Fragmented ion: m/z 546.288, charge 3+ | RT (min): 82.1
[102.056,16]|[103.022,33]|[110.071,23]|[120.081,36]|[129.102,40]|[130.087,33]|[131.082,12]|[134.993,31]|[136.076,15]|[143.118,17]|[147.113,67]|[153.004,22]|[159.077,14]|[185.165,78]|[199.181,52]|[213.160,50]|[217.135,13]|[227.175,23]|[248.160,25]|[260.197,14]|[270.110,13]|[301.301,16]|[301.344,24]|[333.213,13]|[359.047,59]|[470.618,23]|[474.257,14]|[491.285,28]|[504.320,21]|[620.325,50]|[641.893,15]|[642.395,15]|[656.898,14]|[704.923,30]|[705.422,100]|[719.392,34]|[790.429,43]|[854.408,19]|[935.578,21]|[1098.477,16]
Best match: ASEMITTLAVESASVK (fairly confident)
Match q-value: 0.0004
Protein match: A-kinase anchor protein 12 (Akap12, Q9WTQ5)
Taxon: Mus musculus
Peak identities:
Imm-E 102.06
y1-H2O 129.10
y1-NH3 130.09
a2 131.08
y1 147.11
b2 159.08
b3-H2O 270.11
y3 333.21
y5-NH3 474.26
y5 491.29
y6 620.33
y7 719.39
y8 790.43

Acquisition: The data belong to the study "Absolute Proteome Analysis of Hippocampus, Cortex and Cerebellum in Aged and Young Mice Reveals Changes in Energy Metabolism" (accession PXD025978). The biological source of the sample is Mus musculus. Sample details: strain: C57BL/10J; extract: SDS lysate, MED FASP LysC and trypsin digest. The sample was digested using trypsin. Instrument: Q Exactive HF; fragmentation: HCD.